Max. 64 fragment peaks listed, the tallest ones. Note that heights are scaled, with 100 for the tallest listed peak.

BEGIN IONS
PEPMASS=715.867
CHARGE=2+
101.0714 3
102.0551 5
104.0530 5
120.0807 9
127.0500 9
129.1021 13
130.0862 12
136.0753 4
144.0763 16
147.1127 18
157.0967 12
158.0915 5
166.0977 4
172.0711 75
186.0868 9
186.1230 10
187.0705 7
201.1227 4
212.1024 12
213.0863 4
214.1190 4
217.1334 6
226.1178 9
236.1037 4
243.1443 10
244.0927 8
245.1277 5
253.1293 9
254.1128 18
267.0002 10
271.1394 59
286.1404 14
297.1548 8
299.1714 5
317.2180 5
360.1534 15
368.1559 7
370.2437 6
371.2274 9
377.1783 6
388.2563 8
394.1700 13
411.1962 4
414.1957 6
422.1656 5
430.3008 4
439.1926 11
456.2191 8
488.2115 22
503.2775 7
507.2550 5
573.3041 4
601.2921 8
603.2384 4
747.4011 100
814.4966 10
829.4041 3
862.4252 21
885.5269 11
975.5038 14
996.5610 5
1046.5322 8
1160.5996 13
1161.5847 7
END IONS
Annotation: 147.1127 -> y(1), 388.2563 -> y(3), 503.2775 -> y(4), 747.4011 -> y(6), 862.4252 -> y(7), 975.5038 -> y(8), 1046.5322 -> y(9), 1160.5996 -> y(10), 172.0711 -> b(2), 271.1394 -> b(3), 456.2191 -> b(5), 129.1021 -> y(1)-H2O, 130.0862 -> y(1)-NH3, 370.2437 -> y(3)-H2O, 371.2274 -> y(3)-NH3, 253.1293 -> b(3)-H2O, 254.1128 -> b(3)-NH3, 368.1559 -> b(4)-NH3, 439.1926 -> b(5)-NH3, 144.0763 -> a(2), 243.1443 -> a(3), 157.0967 -> internal GV, 158.0915 -> internal NA-CO, 186.0868 -> internal NA, 186.1230 -> internal VN-CO, 213.0863 -> internal DP, 214.1190 -> internal VN, 217.1334 -> internal PF-CO, 244.0927 -> internal DQ, 245.1277 -> internal PF, 299.1714 -> internal NAL, 360.1534 -> internal DPF, 414.1957 -> internal NALD, 488.2115 -> internal PFDQ, 601.2921 -> internal PFDQI, 101.0714 -> imm Q, 120.0807 -> imm F
Proposed peptide: NGVNALDPFDQIK (99%)
Mods: none; Molecular formula: C63H99N17O21; Matched intensity: 76%; Bond coverage: 9 of 12; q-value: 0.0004; Protein: Vacuolar protein sorting-associated protein 1 (DASC09_013730, A0AAV5QIS5); Protein positions: 386-398; Precursor neutral mass: 1429.719 Da

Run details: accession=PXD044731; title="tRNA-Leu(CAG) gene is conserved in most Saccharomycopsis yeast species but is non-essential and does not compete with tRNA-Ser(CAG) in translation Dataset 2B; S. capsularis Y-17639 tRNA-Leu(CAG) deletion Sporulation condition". The sample analysed here came from Saccharomycopsis capsularis. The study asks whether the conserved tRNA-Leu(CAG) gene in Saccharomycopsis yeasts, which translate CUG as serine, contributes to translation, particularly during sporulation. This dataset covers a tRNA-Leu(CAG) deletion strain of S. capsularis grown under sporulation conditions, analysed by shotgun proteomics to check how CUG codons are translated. Cells scraped from YM agar after 24 days; Preomics iST lysis, LysC/trypsin digestion, optional iST fractionation; C18 nanoLC (60 or 180 min gradient) on Q Exactive, data-dependent top-12 HCD. Recorded for this sample: strain: NRRL Y-17639; genotype: tRNA-Leu(CAG) deletion; material: cells; treatment: sporulation condition; medium: YM agar; time: 24 days at 25 °C. Proteolytic enzyme: trypsin. Which instrument? Q Exactive. Charge deconvolution was applied to those fragments whose charge was readable.